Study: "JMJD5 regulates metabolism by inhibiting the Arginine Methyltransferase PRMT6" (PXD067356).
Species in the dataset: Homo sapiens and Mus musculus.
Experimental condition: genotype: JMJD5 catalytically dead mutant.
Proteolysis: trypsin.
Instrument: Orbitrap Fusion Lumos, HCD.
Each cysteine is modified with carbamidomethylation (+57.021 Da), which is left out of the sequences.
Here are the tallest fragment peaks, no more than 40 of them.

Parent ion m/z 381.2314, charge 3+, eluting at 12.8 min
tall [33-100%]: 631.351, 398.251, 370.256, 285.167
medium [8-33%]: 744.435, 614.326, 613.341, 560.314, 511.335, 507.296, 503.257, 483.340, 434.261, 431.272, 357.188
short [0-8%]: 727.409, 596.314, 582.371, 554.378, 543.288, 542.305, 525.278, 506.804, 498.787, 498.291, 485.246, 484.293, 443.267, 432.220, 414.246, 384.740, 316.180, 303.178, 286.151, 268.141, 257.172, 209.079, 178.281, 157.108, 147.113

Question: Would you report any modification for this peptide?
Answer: No, nothing to report.

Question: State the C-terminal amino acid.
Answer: Lysine (K).

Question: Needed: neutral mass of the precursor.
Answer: Applying (m/z − 1.00728) × 3 yields 1140.672 Da.

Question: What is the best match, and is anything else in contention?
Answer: RQLLAERQK
Estimated probability: 99%
Alternative assignments: none

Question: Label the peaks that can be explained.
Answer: 147.113 y1+, 257.172 a2+, 268.141 b2-NH3+, 285.167 b2+, 286.151 int(ER), 316.180 y5++, 357.188 int(AER), 370.256 a3+, 398.251 b3+, 414.246 y3-NH3+, 431.272 y3+, 434.261 b7++, 483.340 a4+, 484.293 y8-H2O++, 485.246 int(AERQ), 498.291 b8++, 511.335 b4+, 542.305 y4-H2O+, 543.288 y4-NH3+, 554.378 a5+, 560.314 y4+, 582.371 b5+, 613.341 y5-H2O+, 614.326 y5-NH3+, 631.351 y5+, 727.409 y6-NH3+, 744.435 y6+

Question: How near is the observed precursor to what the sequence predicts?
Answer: Calculated m/z 381.2315 implies an error of -0.3 ppm.

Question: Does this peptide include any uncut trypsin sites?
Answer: Number missed: 2, directly after R1 and R7.

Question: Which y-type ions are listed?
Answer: y1, y3, y4, y5 and y6.

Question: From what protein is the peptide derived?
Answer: TRAF2 and NCK-interacting protein kinase (TNIK, Q9UKE5, Homo sapiens), residues 385 to 393 (shared; other genes: 4).